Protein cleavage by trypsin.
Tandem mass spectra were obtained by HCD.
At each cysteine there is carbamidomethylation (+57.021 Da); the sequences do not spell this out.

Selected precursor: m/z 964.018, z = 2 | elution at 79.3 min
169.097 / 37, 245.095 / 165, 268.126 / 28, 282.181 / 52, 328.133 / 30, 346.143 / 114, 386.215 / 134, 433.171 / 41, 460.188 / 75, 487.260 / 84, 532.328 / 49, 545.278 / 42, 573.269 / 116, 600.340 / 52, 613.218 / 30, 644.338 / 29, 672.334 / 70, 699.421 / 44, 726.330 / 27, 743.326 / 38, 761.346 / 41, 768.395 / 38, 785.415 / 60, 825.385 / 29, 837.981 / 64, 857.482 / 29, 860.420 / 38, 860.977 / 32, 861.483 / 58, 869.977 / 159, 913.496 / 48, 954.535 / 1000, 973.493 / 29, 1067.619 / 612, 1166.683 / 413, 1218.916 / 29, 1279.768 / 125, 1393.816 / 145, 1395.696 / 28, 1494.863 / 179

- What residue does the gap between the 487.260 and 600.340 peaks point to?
  The residue mass of leucine or isoleucine (L/I) is 113.084, which matches the gap of 113.080.

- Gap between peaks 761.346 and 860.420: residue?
  They sit 99.074 apart, and that matches valine (V) (residue mass 99.068).

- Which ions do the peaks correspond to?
  386.215 -> y3, 487.260 -> y4, 600.340 -> y5, 699.421 -> y6, 857.482 -> y8, 954.535 -> y9, 1067.619 -> y10, 1166.683 -> y11, 1279.768 -> y12, 1393.816 -> y13, 1494.863 -> y14, 869.977 -> y16 2+, 913.496 -> y17 2+, 433.171 -> b4, 761.346 -> b7, 860.420 -> b8, 973.493 -> b9, 837.981 -> y16-CH4SO 2+, 860.977 -> y16-H2O 2+, 268.126 -> b3-H2O, 245.095 -> int PM(+15.99), 328.133 -> int PM(+15.99)T-H2O, 346.143 -> int PM(+15.99)T, 460.188 -> int PM(+15.99)TN, 573.269 -> int PM(+15.99)TNL, 672.334 -> int PM(+15.99)TNLV, 861.483 -> y16-H2O 2+ 13C

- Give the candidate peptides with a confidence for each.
    TSPM(+15.99)TNLVLPSAVLTPNR | secure, 99%